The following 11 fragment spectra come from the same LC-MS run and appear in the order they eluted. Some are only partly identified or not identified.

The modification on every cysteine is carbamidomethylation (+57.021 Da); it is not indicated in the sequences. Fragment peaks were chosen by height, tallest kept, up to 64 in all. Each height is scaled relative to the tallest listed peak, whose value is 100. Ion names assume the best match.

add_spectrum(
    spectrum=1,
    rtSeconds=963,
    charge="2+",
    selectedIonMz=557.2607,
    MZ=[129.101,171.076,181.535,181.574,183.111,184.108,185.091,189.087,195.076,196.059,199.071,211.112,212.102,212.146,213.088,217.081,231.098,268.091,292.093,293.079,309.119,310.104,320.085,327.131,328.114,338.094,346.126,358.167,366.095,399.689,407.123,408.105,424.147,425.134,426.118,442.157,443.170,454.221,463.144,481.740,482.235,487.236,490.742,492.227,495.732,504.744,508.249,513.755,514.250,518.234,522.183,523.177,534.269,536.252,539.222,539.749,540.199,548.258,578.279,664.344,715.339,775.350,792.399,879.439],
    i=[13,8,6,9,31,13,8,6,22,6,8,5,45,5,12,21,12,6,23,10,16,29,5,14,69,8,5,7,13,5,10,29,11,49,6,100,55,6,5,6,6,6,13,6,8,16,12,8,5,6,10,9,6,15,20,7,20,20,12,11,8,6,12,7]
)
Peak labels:
578.279,y5+
715.339,y6+
358.167,y6++
211.112,b2+
536.252,b5+
664.344,b6+
792.399,b7+
879.439,b8+
504.744,b9++
217.081,y2-H2O+
399.689,y7-H2O++
518.234,b5-H2O+
495.732,b9-H2O++
183.111,a2+
508.249,a5+
548.258,prec-H2O++
Top hit: [Gln->pyro-Glu]-QVSTHKQSES (0.95)
Bond coverage: 7 of 9 | Order not fixed by the main ion series: Q1-V2, S3-T4

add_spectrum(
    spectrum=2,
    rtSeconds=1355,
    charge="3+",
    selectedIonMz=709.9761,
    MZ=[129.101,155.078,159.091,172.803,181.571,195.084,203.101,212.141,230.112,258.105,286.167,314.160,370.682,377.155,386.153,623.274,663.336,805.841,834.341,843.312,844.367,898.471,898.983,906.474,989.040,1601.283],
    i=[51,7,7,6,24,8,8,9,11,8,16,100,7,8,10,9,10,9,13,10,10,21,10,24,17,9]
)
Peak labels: no assignments
Top hit: no reliable match

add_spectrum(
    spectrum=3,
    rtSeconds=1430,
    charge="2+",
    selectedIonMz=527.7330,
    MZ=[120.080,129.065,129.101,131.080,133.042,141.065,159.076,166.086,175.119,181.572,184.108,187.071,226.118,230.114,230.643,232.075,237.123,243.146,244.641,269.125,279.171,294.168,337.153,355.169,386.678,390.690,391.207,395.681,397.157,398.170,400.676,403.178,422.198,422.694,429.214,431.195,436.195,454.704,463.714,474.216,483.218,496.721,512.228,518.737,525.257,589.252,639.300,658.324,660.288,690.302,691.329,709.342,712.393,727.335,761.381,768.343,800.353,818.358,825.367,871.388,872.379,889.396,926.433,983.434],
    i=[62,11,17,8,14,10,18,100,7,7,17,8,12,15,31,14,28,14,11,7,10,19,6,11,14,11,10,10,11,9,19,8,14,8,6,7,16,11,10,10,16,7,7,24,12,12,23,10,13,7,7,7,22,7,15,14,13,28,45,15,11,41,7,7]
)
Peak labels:
166.086,y1+
237.123,y2+
397.157,y3+
525.257,y4+
639.300,y5+
768.343,y6+
825.367,y7+
463.714,y8++
983.434,y9+
129.065,b2+
230.114,b3+
658.324,b7+
818.358,b8+
889.396,b9+
454.704,y8-H2O++
483.218,y9-H2O++
269.125,b4-H2O+
398.170,b5-H2O+
800.353,b8-H2O+
400.676,b8-H2O++
871.388,b9-H2O+
872.379,b9-NH3+
436.195,b9-H2O++
518.737,prec-H2O++
243.146,NK internal
403.178,NKC internal
429.214,GENK internal
474.216,NKCA internal
120.080,imm. F
Top hit: AGTGENKCAF (0.90)
Bond coverage: 9 of 9 | Order not fixed by the main ion series: none

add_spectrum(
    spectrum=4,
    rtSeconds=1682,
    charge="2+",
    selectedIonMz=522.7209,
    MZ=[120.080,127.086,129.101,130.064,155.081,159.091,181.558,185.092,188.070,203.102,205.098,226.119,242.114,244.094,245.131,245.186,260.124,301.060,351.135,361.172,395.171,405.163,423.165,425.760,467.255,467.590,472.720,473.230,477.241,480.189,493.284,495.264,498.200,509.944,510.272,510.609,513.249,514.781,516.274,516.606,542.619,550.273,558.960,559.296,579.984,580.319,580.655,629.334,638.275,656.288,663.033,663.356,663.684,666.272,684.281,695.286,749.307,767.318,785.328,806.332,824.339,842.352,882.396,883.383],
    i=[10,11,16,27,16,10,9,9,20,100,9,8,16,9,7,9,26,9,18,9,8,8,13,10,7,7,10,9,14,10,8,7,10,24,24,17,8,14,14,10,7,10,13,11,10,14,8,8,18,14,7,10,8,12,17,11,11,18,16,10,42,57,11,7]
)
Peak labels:
203.102,y2+
260.124,y3+
361.172,y4+
498.200,b5+
684.281,b6+
785.328,b7+
842.352,b8+
185.092,y2-H2O+
242.114,y3-H2O+
423.165,b4-H2O+
480.189,b5-H2O+
666.272,b6-H2O+
767.318,b7-H2O+
824.339,b8-H2O+
656.288,a6+
159.091,imm. W
Top hit: ESSHGWTGPS (0.90)
Bond coverage: 4 of 9 | Order not fixed by the main ion series: E1-G5, P9-S10

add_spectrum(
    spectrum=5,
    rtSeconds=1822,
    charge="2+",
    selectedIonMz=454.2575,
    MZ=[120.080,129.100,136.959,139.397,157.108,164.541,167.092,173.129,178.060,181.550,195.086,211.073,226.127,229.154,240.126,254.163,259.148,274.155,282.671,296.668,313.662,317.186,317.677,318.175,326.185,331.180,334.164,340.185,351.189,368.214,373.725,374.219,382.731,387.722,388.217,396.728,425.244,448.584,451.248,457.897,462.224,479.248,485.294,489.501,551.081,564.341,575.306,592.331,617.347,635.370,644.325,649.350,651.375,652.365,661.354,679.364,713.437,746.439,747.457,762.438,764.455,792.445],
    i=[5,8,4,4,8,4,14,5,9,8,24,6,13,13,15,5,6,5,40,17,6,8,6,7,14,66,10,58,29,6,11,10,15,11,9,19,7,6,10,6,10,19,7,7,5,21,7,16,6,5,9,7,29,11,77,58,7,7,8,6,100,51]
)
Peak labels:
229.154,y2+
713.437,y6+
195.086,b2+
351.189,b3+
479.248,b4+
240.126,b4++
592.331,b5+
296.668,b5++
679.364,b6+
340.185,b6++
792.445,b7+
396.728,b7++
334.164,b3-NH3+
462.224,b4-NH3+
575.306,b5-NH3+
661.354,b6-H2O+
331.180,b6-H2O++
387.722,b7-H2O++
388.217,b7-NH3++
167.092,a2+
764.455,a7+
Top hit: GHRQLSLP (0.90)
Bond coverage: 6 of 7 | Order not fixed by the main ion series: G1-H2

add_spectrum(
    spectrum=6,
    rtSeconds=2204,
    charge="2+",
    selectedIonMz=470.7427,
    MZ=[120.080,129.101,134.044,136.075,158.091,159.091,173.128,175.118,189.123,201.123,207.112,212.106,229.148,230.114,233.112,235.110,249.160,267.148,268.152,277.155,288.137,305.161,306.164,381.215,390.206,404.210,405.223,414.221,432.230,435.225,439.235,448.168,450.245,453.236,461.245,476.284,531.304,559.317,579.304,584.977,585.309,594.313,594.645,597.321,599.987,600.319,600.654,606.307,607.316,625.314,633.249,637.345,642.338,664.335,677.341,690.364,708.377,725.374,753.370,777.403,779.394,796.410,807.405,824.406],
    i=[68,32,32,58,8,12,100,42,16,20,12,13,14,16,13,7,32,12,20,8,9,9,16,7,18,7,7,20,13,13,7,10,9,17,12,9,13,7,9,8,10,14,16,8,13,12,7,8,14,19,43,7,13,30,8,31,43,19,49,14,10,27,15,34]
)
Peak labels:
134.044,y1+
233.112,y2+
664.335,y6+
777.403,y7+
277.155,b2+
476.284,b4+
607.316,b5+
708.377,b6+
690.364,b6-H2O+
249.160,a2+
136.075,imm. Y
Top hit: YLKAMTVD (0.90)
Bond coverage: 6 of 7 | Order not fixed by the main ion series: K3-A4

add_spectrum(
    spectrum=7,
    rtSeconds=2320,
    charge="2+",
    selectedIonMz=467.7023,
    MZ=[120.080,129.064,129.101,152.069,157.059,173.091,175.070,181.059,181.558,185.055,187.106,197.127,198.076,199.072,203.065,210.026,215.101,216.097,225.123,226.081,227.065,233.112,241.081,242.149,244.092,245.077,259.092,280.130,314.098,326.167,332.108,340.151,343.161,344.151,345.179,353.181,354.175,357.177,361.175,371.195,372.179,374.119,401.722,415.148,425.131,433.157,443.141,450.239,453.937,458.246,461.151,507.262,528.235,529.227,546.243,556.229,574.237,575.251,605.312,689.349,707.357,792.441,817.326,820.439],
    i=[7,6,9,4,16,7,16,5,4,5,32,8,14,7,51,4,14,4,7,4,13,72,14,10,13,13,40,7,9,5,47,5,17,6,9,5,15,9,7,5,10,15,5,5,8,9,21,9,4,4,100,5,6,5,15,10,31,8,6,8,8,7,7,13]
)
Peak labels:
233.112,y2+
361.175,y3+
203.065,b2+
332.108,b3+
461.151,b4+
574.237,b5+
817.326,b7+
215.101,y2-H2O+
343.161,y3-H2O+
344.151,y3-NH3+
185.055,b2-H2O+
314.098,b3-H2O+
443.141,b4-H2O+
556.229,b5-H2O+
175.070,a2+
433.157,a4+
546.243,a5+
216.097,QD-CO internal
227.065,DE-H2O internal
241.081,EE-H2O internal
242.149,IQ internal
244.092,QD internal
245.077,DE internal
259.092,EE internal
353.181,EIQ-H2O internal
357.177,IQD internal
371.195,EIQ internal
372.179,EEI internal
374.119,DEE internal
Top hit: SDEEIQDV (0.95)
Bond coverage: 6 of 7 | Order not fixed by the main ion series: S1-D2

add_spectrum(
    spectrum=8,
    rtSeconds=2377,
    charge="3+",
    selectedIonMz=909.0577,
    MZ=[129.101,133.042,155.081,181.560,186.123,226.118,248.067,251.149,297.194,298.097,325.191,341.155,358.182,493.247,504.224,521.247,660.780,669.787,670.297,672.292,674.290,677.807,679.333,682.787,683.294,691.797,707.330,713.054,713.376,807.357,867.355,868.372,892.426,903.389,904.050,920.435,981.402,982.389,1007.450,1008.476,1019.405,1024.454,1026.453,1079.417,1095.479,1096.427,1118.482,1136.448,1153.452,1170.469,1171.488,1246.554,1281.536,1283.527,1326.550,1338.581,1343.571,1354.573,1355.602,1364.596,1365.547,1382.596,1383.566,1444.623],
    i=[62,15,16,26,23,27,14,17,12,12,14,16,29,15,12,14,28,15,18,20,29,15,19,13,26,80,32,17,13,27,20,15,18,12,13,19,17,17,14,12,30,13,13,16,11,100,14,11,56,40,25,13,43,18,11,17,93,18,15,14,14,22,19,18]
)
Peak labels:
674.290,y6+
1019.405,y9+
1118.482,y10+
1246.554,y12+
1343.571,y13+
672.292,y13++
1444.623,y14+
358.182,b3+
521.247,b4+
707.330,b5+
867.355,b6+
981.402,b7+
1096.427,b8+
1153.452,b9+
1281.536,b10+
1382.596,b11+
691.797,b11++
1026.453,b18++
1171.488,y11-H2O+
1326.550,y13-NH3+
341.155,b3-NH3+
504.224,b4-NH3+
1079.417,b8-NH3+
1364.596,b11-H2O+
1365.547,b11-NH3+
682.787,b11-H2O++
683.294,b11-NH3++
679.333,a5+
903.389,prec-NH3+++
155.081,PG internal
186.123,GK internal
226.118,PGA internal
251.149,HL internal
298.097,CH internal
133.042,imm. C(cam)
Top hit: NSRYWCNDGKTPGAVNACHLSCSA (0.99)
Bond coverage: 13 of 23 | Order not fixed by the main ion series: N1-R3, G13-A14, N16-C18, H19-A24

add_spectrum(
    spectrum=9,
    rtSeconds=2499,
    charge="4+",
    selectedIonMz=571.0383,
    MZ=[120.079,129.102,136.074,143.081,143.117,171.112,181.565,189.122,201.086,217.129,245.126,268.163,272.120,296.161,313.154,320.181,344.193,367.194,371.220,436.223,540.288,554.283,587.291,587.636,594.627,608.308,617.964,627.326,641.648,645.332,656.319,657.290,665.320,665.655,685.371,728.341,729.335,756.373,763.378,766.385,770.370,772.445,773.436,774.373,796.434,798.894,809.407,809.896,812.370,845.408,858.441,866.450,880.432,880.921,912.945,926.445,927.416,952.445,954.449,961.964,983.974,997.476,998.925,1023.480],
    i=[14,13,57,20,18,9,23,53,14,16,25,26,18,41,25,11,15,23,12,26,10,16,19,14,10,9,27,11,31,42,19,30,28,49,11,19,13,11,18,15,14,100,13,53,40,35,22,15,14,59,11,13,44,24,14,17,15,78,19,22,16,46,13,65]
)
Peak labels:
189.122,y2+
540.288,y9++
143.081,b2+
272.120,b3+
798.894,b14++
880.432,b15++
587.291,b15+++
961.964,b16++
641.648,b16+++
997.476,b17++
665.320,b17+++
171.112,y2-H2O+
136.074,imm. Y
665.655,b17+++ isotope
Top hit: AAEVYGTERQPRTHYYAVAV (0.90)
Bond coverage: 8 of 19 | Order not fixed by the main ion series: V4-P11, R12-H14, A19-V20

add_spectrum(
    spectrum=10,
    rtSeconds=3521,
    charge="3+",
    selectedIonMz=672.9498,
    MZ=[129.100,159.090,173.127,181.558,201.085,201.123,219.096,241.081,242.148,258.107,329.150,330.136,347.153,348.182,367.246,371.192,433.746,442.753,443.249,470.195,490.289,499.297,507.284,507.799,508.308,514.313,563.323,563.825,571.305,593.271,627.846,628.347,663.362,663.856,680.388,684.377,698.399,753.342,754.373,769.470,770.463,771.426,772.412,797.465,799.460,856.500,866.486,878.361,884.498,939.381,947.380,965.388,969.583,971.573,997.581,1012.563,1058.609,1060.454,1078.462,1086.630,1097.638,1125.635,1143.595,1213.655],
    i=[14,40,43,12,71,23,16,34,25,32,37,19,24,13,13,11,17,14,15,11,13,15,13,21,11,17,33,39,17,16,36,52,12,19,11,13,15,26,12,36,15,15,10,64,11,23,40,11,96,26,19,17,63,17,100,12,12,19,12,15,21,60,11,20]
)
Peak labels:
593.271,y5+
939.381,y7+
470.195,y7++
878.361,b7+
965.388,b8+
1078.462,b9+
947.380,b8-H2O+
1060.454,b9-H2O+
159.090,imm. W
Top hit: MMHTVYDSIWCNMKSN (0.90)
Bond coverage: 4 of 15 | Order not fixed by the main ion series: M1-D7, W10-C11, N12-N16

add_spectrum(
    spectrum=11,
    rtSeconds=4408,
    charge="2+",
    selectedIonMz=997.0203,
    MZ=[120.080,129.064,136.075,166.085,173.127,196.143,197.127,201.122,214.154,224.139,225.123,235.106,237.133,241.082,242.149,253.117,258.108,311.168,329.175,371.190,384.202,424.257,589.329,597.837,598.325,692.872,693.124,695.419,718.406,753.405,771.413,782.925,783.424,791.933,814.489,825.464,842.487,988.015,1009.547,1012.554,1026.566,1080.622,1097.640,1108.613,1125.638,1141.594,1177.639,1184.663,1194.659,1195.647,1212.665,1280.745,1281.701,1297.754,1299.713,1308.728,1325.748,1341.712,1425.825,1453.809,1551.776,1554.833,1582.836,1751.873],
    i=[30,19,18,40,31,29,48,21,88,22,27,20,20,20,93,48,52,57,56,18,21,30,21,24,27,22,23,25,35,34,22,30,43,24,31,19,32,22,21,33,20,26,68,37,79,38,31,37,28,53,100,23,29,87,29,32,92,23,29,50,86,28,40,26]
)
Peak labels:
166.085,y1+
253.117,y2+
1551.776,y14+
1751.873,y16+
242.149,b2+
695.419,b6+
842.487,b7+
1026.566,b9+
1125.638,b10+
1212.665,b11+
1325.748,b12+
1453.809,b13+
1582.836,b14+
791.933,b14++
235.106,y2-H2O+
224.139,b2-H2O+
225.123,b2-NH3+
311.168,b3-H2O+
424.257,b4-H2O+
825.464,b7-NH3+
1009.547,b9-NH3+
1108.613,b10-NH3+
1194.659,b11-H2O+
1195.647,b11-NH3+
597.837,b11-H2O++
598.325,b11-NH3++
1308.728,b12-NH3+
718.406,b13-H2O++
782.925,b14-H2O++
783.424,b14-NH3++
214.154,a2+
814.489,a7+
1097.640,a10+
1297.754,a12+
988.015,prec-H2O++
173.127,LS-CO internal
201.122,LS internal
258.108,QE internal
371.190,LQE internal
120.080,imm. F
Top hit: QLSLPRFPSVSLQEASSF (0.99)
Bond coverage: 12 of 17 | Order not fixed by the main ion series: Q1-L2, S3-L4, P5-R6, P8-S9, A15-S16

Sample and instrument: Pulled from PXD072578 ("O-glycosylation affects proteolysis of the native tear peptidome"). Source organism: Homo sapiens. Sample details: material: tear fluid; extract: endogenous peptides (10 kDa filtrate). The peptides were measured without protease digestion. Tandem mass spectra were obtained on Orbitrap Eclipse by means of HCD fragmentation.